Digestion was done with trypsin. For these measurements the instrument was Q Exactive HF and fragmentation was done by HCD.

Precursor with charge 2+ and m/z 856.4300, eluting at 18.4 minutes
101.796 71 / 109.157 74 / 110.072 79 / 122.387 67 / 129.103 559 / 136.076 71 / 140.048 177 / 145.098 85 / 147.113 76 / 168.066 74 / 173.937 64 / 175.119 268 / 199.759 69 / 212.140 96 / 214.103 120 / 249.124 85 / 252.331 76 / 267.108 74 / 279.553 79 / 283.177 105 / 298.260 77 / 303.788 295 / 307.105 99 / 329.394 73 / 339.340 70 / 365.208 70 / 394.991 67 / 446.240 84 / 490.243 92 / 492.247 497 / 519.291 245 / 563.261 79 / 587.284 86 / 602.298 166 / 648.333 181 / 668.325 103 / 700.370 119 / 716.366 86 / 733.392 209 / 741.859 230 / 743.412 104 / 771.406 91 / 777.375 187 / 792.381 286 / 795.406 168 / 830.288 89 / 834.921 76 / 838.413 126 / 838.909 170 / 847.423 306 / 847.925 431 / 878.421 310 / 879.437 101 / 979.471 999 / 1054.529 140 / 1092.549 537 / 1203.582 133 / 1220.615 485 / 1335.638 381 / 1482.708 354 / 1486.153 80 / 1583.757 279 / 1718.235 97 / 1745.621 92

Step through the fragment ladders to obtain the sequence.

The precursor sits at m/z 856.4300 with charge 2+, so the neutral mass is 1710.845 Da.

The y series is read from the C-terminus and starts from water plus a proton (19.018):
y1 175.119: +156.101 = R
y? 519.291: +344.172 = residues not identified by this step
y? 648.333: +129.042 = E
y? 777.375: +129.042 = E
y? 878.421: +101.046 = T
y? 979.471: +101.050 = T
y? 1092.549: +113.078 = L/I
y? 1220.615: +128.066 = Q
y? 1335.638: +115.023 = D
y? 1482.708: +147.070 = F
y? 1583.757: +101.049 = T
MH+ exceeds the last y ion by 128.10, corresponding to K

b ladder (N-terminus first), start = proton (1.007):
b? 492.247: +491.240 = residues not identified by this step
b? 733.392: +241.145 = a gap that may be L/I + Q (this step gives no order)

So far the sequence reads KTFDQLTTEE<gap 344.172>R, with masses in place of the unread parts. L = Leu or Ile.

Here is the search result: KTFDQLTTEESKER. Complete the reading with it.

SKE weighs 344.170, for the gap of 344.172.
Whole peptide: calculated 1710.842 Da, measured 1710.845.

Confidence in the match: 99%
Matched peaks:
* 979.471 = y8
* 1092.549 = y9
* 492.247 = b4
* 1220.615 = y10
* 847.925 = parent-NH3 2+
* 1335.638 = y11
* 1482.708 = y12
* 878.421 = y7
* 847.423 = parent-H2O 2+
* 792.381 = y13 2+
* 1583.757 = y13
* 175.119 = y1
* 519.291 = y4
* 741.859 = y12 2+
* 733.392 = b6
* 777.375 = y6
* 648.333 = y5
* 602.298 = b5-H2O
* 1203.582 = y10-NH3
* 668.325 = y11 2+
* 212.140 = b2-H2O
* 490.243 = y8 2+
* 716.366 = b6-NH3
* 249.124 = TF internal